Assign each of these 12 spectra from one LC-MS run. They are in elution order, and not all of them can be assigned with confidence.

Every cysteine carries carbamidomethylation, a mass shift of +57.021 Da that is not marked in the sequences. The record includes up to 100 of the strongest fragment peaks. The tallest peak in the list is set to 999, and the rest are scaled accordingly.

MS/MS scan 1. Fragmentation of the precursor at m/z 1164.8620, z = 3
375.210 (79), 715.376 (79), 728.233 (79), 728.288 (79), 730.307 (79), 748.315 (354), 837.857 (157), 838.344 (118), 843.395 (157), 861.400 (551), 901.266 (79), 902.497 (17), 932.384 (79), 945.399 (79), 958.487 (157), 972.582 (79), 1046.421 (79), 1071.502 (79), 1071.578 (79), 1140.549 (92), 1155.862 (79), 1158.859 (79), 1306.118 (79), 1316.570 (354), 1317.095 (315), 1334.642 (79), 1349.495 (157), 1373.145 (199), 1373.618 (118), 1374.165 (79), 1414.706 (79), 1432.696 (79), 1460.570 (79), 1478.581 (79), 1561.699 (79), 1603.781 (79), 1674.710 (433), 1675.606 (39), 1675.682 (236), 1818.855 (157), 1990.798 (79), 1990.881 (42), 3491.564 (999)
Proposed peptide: AM(ox)AEETVLPSLSSVATSQPVESSENGFTSES(ph)PK
Probability correct: 0.65
Alternative assignments: AM(ox)AEETVLPSLSSVATSQPVESSENGFTS(ph)ESPK (0.15); AM(ox)AEETVLPSLSSVATSQPVESSENGFT(ph)SESPK (0.10)
Fragment ions, assuming the first: y6 = 728.288; y8 = 932.384; y9 = 1046.421; y13 = 1478.581; y15 = 1674.710; y15++ = 837.857; y17++ = 945.399; y18 = 1990.798; y25++ = 1316.570; y26++ = 1373.145; b7 = 748.315; b8 = 861.400; b16 = 1603.781; b18 = 1818.855; y13-H2O = 1460.570; b7-H2O = 730.307; b8-H2O = 843.395; b11-H2O = 1140.549; prec-H2O+++ = 1158.859

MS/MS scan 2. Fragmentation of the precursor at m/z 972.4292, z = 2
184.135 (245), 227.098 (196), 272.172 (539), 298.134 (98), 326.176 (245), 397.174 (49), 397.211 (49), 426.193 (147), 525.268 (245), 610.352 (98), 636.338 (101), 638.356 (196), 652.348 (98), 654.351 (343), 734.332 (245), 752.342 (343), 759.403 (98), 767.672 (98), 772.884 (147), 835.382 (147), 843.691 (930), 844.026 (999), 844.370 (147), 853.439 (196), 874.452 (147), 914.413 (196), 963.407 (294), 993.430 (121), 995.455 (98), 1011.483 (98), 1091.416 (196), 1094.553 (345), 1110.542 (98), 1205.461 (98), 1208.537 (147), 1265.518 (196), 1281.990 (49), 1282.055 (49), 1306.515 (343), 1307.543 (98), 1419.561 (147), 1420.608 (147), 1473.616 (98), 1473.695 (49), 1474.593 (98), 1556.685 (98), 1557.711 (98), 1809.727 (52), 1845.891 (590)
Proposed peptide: VPEAQITNSAT(ph)PTTT(ph)PR
Probability correct: 0.85
Alternative assignments: VPEAQITNSAT(ph)PTT(ph)TPR (0.05)
Modified residues: phosphorylation on T11 and phosphorylation on T15 | Mass error: -0.0 ppm | Explained intensity: 41% | Order not fixed by the main ion series: V1-E3, S9-T11, P12-T15, P16-R17
Fragment ions, assuming the first: y2 = 272.172; y6 = 752.342; y9 = 1091.416; y10 = 1205.461; y11 = 1306.515; b3 = 326.176; b4 = 397.211; b5 = 525.268; b6 = 638.356; b8 = 853.439; y6-H3PO4 = 654.351; y6-H2O = 734.332; y7-H3PO4 = 835.382; y9-H3PO4 = 993.430; y11-H3PO4 = 1208.537; b11-H3PO4 = 1094.553; prec-H2O++ = 963.407

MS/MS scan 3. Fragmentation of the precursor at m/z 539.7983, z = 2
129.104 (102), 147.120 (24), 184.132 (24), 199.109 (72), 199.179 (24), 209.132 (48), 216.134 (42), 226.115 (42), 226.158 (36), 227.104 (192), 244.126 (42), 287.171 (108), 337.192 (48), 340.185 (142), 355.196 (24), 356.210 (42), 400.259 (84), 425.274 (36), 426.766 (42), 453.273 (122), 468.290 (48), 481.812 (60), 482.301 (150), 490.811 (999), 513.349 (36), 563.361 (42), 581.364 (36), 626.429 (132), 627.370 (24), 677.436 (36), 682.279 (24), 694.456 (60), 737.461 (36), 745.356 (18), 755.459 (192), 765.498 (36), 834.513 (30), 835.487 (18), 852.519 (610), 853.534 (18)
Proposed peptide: no reliable match

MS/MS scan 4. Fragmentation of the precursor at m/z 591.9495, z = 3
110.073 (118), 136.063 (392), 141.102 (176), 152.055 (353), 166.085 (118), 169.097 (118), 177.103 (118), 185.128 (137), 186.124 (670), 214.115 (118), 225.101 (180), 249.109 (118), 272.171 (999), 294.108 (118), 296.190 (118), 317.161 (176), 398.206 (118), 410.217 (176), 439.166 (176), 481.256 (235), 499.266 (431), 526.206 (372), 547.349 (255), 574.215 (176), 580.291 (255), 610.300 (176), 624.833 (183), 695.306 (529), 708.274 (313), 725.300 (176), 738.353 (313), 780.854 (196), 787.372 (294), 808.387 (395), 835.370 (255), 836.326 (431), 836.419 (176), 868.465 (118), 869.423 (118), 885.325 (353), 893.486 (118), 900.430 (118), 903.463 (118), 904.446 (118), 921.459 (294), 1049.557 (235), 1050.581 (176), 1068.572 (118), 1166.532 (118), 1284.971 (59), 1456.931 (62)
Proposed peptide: NVEQHSLLQQASS(ph)PR
Probability correct: 0.95
Modified residues: phosphorylation on S13 | Mass error: +3.4 ppm | Explained intensity: 53% | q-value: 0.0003 | Order not fixed by the main ion series: N1-V2, E3-H5, Q10-A11, P14-R15
Fragment ions: y2 = 272.171; y3 = 439.166; y4 = 526.206; y6 = 725.300; y10 = 1166.532; y13++ = 780.854; b2 = 214.115; b6 = 695.306; b7 = 808.387; b8 = 921.459; b9 = 1049.557; y5-H3PO4 = 499.266; y6-NH3 = 708.274; y7-NH3 = 836.326; y8-H3PO4 = 868.465; y10-H3PO4 = 1068.572; b8-H2O = 903.463; b8-NH3 = 904.446; b10-H2O++ = 580.291; a2 = 186.124; H immonium = 110.073

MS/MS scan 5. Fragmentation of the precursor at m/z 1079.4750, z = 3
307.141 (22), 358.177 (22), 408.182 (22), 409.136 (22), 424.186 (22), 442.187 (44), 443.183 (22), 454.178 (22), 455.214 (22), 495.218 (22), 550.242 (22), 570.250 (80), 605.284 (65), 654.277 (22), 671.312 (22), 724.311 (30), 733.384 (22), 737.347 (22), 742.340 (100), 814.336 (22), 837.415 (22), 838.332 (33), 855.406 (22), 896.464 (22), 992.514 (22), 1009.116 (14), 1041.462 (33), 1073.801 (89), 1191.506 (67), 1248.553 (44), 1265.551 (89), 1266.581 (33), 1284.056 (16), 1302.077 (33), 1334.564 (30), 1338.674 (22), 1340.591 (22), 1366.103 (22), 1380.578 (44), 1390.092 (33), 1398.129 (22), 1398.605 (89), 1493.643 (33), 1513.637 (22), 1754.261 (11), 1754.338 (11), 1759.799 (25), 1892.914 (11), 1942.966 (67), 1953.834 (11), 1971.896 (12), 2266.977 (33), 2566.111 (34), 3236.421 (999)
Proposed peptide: DPTQQTAIDNFM(ox)VHELDGTQNEWGWCK
Probability correct: 0.90
Modified residues: oxidation on M12 | Mass error: +1.7 ppm | Explained intensity: 67% | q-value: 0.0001 | Order not fixed by the main ion series: D1-Q4, N10-E15, G18-W23, G24-W25, C26-K27
Fragment ions: y2 = 307.141; y4 = 550.242; y10 = 1265.551; y11 = 1380.578; y12 = 1493.643; y18 = 2266.977; y19++ = 1191.506; y21 = 2566.111; y23++ = 1398.129; b4 = 442.187; b5 = 570.250; b6 = 671.312; b7 = 742.340; b8 = 855.406; b17 = 1971.896; b4-H2O = 424.186; b6-NH3 = 654.277; b8-H2O = 837.415; b17-H2O = 1953.834; prec-NH3+++ = 1073.801; prec = 3236.421; int HELD = 495.218

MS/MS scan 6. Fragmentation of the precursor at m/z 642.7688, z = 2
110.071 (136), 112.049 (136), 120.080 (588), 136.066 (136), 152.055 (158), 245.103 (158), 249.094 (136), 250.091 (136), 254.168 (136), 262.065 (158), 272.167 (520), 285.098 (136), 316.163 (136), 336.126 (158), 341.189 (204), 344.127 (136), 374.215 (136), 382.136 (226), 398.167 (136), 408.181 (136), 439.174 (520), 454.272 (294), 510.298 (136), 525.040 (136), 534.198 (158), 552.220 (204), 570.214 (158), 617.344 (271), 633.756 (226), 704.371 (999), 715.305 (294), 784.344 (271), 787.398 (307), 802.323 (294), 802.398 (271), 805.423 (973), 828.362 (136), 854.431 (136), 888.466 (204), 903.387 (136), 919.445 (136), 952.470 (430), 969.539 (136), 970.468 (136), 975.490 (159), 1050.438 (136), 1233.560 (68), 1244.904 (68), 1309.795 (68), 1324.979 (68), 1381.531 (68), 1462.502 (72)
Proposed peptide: FSM(ox)TSYIS(ph)PR
Probability correct: 0.99
Modified residues: oxidation on M3 and phosphorylation on S8 | Mass error: -2.1 ppm | Explained intensity: 54% | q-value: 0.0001 | Order not fixed by the main ion series: F1-S2, Y6-I7, P9-R10
Fragment ions: y2 = 272.167; y3 = 439.174; y5 = 715.305; y6 = 802.323; y7 = 903.387; y8 = 1050.438; b3 = 382.136; b5 = 570.214; y3-H3PO4 = 341.189; y4-H3PO4 = 454.272; y5-H3PO4 = 617.344; y6-H3PO4 = 704.371; y6-H2O = 784.344; y7-H3PO4 = 805.423; b7-H2O = 828.362; prec-H2O++ = 633.756; F immonium = 120.080

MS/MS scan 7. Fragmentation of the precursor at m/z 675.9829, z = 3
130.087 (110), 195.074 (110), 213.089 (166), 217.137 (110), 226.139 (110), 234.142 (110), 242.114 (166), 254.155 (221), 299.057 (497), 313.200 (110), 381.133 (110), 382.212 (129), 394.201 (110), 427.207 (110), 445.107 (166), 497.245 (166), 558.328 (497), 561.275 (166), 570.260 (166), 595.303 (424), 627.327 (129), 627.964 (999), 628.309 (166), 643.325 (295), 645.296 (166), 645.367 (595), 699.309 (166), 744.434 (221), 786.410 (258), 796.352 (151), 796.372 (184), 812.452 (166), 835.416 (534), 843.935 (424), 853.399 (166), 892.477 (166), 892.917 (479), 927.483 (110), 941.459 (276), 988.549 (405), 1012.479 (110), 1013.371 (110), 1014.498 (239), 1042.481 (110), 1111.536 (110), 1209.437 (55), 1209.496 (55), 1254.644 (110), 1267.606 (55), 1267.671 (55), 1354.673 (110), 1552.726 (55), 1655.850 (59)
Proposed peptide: SGPDSDGRVS(ph)PFVSPGVASK
Probability correct: 0.85
Alternative assignments: SGPDS(ph)DGRVSPFVSPGVASK (0.05)
Modified residues: phosphorylation on S10 | Mass error: +3.2 ppm | Explained intensity: 52% | Order not fixed by the main ion series: S1-G2, S5-R8, V9-S10, P11-F12, P15-A18, S19-K20
Fragment ions, assuming the first: y2 = 234.142; y6 = 558.328; y7 = 645.367; y8 = 744.434; y10 = 988.549; y12 = 1254.644; y16++ = 835.416; y17++ = 892.917; y18++ = 941.459; y18+++ = 627.964; b3 = 242.114; y1-NH3 = 130.087; y16-H3PO4++ = 786.410; y17-H3PO4++ = 843.935; b9-H2O = 853.399; prec-H3PO4+++ = 643.325; int GRV = 313.200

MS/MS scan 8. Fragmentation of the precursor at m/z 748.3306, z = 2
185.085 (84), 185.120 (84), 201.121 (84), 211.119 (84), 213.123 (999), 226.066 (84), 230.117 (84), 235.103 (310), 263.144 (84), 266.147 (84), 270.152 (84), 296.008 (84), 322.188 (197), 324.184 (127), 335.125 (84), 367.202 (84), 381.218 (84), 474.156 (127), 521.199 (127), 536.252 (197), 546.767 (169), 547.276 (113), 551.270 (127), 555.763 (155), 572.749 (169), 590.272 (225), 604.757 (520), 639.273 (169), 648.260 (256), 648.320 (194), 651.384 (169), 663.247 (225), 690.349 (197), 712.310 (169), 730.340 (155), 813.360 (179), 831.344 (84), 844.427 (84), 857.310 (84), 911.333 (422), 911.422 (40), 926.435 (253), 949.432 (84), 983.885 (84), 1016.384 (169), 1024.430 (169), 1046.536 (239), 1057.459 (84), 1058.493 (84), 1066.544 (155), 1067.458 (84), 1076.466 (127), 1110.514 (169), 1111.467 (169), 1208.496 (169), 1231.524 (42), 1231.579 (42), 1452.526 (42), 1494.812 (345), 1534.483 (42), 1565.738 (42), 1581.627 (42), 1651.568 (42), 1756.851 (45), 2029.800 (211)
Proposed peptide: ISSPSLTM(ox)SSS(ph)FR
Probability correct: 0.65
Alternative assignments: ISSPSLTM(ox)S(ph)SSFR (0.20); ISSPSLTM(ox)SS(ph)SFR (0.15)
Fragment ions, assuming the first: y2 = 322.188; y5 = 663.247; y7 = 911.333; y8 = 1024.430; y9 = 1111.467; y10 = 1208.496; y10++ = 604.757; y11++ = 648.260; b2 = 201.121; y6-H3PO4 = 712.310; y7-H3PO4 = 813.360; y8-H3PO4 = 926.435; y10-H3PO4 = 1110.514; y10-H3PO4++ = 555.763; y11-H2O++ = 639.273; b4-H2O = 367.202

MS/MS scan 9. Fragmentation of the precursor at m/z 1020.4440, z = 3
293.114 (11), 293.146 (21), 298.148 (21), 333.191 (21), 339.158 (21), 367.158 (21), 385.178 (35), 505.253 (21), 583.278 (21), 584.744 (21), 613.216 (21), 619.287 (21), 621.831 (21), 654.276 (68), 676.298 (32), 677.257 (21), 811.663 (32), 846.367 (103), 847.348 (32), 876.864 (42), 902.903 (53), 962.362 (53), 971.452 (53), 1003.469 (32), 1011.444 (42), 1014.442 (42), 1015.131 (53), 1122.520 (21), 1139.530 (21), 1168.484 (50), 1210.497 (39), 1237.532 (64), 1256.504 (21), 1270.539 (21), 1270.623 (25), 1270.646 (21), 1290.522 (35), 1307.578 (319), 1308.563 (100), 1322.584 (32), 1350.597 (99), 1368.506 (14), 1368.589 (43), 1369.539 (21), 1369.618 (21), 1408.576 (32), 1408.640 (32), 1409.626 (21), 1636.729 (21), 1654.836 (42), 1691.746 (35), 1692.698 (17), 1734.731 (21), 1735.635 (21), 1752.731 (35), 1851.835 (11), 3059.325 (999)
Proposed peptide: VNDQYGRS(ph)PASLPDATPFTDGGGGGGGDTGR
Probability correct: 0.80
Alternative assignments: VNDQY(ph)GRSPASLPDATPFTDGGGGGGGDTGR (0.10)
Fragment ions, assuming the first: y3 = 333.191; y7 = 619.287; y8 = 676.298; y9++ = 367.158; y14 = 1210.497; y15 = 1307.578; y15++ = 654.276; y19 = 1691.746; y19++ = 846.367; y20++ = 902.903; b10 = 1168.484; b10++ = 584.744; b12 = 1368.589; b16 = 1752.731; y15-NH3 = 1290.522; b12-H3PO4 = 1270.623; b12-H2O = 1350.597; b16-H2O = 1734.731; prec-H2O+++ = 1014.442; prec = 3059.325; int QYGR = 505.253

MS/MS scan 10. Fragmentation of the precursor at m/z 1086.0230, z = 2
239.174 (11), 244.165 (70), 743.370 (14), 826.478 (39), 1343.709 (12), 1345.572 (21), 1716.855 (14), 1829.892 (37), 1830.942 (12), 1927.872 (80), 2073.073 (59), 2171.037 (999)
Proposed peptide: GRLELSAVPSSYS(ph)SGQLDPK
Probability correct: 0.15
Alternative assignments: GRLELSAVPSS(ph)YSSGQLDPK (0.15); GRLELSAVPSSYSS(ph)GQLDPK (0.15); GRLELSAVPS(ph)SYSSGQLDPK (0.10)
Fragment ions, assuming the first: y2 = 244.165; y12 = 1345.572; b8 = 826.478; b18 = 1927.872; b18-H3PO4 = 1829.892; prec = 2171.037

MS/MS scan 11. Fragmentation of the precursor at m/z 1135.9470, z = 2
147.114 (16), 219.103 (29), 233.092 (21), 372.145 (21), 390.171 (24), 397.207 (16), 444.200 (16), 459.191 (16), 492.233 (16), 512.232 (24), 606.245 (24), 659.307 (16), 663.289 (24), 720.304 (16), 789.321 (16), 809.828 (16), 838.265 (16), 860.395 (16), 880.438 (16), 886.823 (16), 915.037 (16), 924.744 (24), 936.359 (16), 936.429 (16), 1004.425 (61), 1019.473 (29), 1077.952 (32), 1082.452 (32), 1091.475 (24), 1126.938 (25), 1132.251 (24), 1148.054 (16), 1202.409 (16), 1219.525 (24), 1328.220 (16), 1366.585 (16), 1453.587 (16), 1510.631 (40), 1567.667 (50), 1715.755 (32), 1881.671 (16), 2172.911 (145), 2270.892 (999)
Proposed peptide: S(ph)GSSASFGGSFQSGSSNFDSYK
Probability correct: 0.30
Alternative assignments: SGSSAS(ph)FGGSFQSGSSNFDSYK (0.25); SGSS(ph)ASFGGSFQSGSSNFDSYK (0.25); SGS(ph)SASFGGSFQSGSSNFDSYK (0.15)
Fragment ions, assuming the first: y1 = 147.114; y3 = 397.207; y4 = 512.232; y5 = 659.307; y7 = 860.395; y9 = 1004.425; y10 = 1091.475; y11 = 1219.525; y12 = 1366.585; y14 = 1510.631; y15 = 1567.667; b5-H3PO4 = 372.145; b6-H3PO4 = 459.191; b7-H3PO4 = 606.245; b9-H3PO4 = 720.304; b12-H3PO4 = 1082.452; prec-H2O++ = 1126.938; prec = 2270.892

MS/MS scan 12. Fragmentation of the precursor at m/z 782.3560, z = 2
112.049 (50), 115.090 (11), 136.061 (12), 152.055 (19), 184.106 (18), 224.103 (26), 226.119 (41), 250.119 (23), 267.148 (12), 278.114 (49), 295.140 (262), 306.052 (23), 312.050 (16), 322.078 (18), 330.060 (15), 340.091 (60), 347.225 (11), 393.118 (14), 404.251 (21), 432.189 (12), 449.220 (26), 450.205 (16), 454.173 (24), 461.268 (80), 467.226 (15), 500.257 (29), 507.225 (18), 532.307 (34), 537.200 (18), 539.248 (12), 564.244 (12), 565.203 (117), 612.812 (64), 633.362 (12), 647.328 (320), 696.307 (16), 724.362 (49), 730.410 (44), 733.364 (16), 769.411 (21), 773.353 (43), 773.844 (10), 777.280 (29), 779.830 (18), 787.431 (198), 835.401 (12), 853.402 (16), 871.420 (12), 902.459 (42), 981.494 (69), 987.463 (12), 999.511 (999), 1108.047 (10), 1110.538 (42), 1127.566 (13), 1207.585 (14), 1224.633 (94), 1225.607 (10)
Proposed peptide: ATS(ph)PQPDGPTAGGSLK
Probability correct: 0.98
Modified residues: phosphorylation on S3 | Mass error: -0.2 ppm | Explained intensity: 76% | Order not fixed by the main ion series: A1-T2, S14-K16
Fragment ions: y3 = 347.225; y4 = 404.251; y5 = 461.268; y6 = 532.307; y7 = 633.362; y8 = 730.410; y9 = 787.431; y10 = 902.459; y11 = 999.511; y11++ = 500.257; y12 = 1127.566; y13 = 1224.633; y13++ = 612.812; y14++ = 696.307; b3 = 340.091; b5 = 565.203; b7 = 777.280; y9-H2O = 769.411; y11-H2O = 981.494; y12-NH3 = 1110.538; y13-NH3 = 1207.585; y14-H3PO4++ = 647.328; b3-H2O = 322.078; b5-H3PO4 = 467.226; prec-H3PO4++ = 733.364; prec-H2O++ = 773.353; prec-NH3++ = 773.844; int PQ = 226.119; int S(ph)PQ = 393.118; int PDGPTA = 539.248

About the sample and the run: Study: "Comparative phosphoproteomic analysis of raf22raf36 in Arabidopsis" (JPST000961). Sampled organism(s): Arabidopsis thaliana. The study examines how the Raf-like kinases Raf36 and Raf22, which act downstream of SnRK2 kinases, shape abscisic acid (ABA) signalling in Arabidopsis. Phosphoproteomes of wild-type and raf22raf36-1 double mutant plants were compared to find proteins phosphorylated downstream of these kinases. Digestion was done with trypsin. What were the spectra measured on? TripleTOF 5600.